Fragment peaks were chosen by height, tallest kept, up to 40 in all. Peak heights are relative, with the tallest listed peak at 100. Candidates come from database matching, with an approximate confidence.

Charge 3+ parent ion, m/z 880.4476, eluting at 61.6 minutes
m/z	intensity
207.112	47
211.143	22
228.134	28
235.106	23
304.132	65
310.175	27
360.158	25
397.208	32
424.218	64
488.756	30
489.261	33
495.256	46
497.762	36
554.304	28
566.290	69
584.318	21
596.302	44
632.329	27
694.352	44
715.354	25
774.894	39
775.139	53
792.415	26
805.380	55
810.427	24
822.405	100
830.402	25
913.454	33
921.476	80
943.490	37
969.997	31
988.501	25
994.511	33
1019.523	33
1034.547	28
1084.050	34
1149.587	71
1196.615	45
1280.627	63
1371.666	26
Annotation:
ion	m/z
a2	207.112
internal PL	211.143
internal VQ	228.134
b2	235.106
y2	310.175
internal IMD	360.158
internal PLAD	397.208
y3	424.218
y4	495.256
y5	566.290
internal PLADAQ	596.302
y6	694.352
y7-NH3	805.380
y7	822.405
b8	830.402
y8	921.476
b9	943.490
y9	1034.547
y10	1149.587
y11	1280.627
Leading candidate: AYPLADAQLTTTIMDLVQQAANYK
Estimated confidence: firm
Modified residues: none | Molecular formula: C117H187N29O38S | Precursor mass error: -3.9 ppm | Cleavages seen: 13 of 23 | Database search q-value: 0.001 | From protein: NHP2-like protein 1 (LOC104222431, A0A1U7WCM0) | Order taken from the database: A1-Y2, P3-Q8, T10-I13, Y23-K24

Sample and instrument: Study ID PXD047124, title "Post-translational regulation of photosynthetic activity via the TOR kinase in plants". The sample originates from Nicotiana benthamiana. Sample conditions: material: leaf; treatment: vehicle (DMSO). The digesting enzyme was trypsin. Mass spectrometer Q Exactive, fragmentation HCD.